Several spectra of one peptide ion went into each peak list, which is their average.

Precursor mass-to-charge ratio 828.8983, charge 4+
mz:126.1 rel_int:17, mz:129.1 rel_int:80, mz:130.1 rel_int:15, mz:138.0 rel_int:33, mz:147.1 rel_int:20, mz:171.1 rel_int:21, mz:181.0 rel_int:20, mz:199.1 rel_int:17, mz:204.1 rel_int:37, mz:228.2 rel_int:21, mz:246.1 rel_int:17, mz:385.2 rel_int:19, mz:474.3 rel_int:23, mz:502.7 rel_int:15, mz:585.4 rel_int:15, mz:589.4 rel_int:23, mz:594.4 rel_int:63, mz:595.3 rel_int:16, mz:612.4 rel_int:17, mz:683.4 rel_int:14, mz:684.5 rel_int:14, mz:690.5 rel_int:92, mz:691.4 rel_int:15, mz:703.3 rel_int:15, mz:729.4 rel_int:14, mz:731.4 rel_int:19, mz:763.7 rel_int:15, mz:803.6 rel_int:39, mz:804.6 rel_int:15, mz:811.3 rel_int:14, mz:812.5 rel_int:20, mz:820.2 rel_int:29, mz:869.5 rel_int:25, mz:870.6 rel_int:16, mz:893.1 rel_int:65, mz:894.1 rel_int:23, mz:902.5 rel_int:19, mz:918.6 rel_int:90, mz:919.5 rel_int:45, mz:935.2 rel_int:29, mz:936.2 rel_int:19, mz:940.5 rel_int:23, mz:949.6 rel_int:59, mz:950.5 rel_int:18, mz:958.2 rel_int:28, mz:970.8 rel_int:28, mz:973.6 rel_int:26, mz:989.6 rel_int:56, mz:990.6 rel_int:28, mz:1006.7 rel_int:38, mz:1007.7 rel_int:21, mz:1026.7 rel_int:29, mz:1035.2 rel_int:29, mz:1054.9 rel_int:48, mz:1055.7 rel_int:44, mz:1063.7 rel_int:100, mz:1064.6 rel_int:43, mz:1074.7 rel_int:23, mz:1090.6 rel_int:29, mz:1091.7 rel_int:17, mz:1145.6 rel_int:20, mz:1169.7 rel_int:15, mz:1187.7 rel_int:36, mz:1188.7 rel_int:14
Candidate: ASVKPEAEGAEEGDREELNGGPTADLTDEVVK
Estimated confidence: 99%
Chemical formula: C137H222N38O57
Calculated monoisotopic mass: 3311.5641 Da
Share of listed intensity explained: 60%
Marked peaks: 129.1 y1-H2O, 147.1 y1, 228.2 y2-H2O, 246.1 y2, 474.3 y4, 589.4 y5, 594.4 y11(2+) or b6-H2O, 612.4 b6, 683.4 b7, 690.5 y6, 691.4 y6 isotope, 803.6 y7, 804.6 y7 isotope, 812.5 b8, 869.5 b9, 870.6 b9 isotope, 893.1 b17(2+), 918.6 y8, 919.5 y8 isotope, 940.5 b10, 949.6 b18(2+), 989.6 y9, 990.6 y9 isotope, 1006.7 b19(2+), 1035.2 b20(2+), 1063.7 b21(2+), 1090.6 y10, 1091.7 y10 isotope, 1169.7 y11-H2O, 1187.7 y11, 1188.7 y11 isotope

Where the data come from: The sample under study is from Zea mays. Precursor fragmentation: HCD. Expect fragment mass errors of up to 0.5 m/z.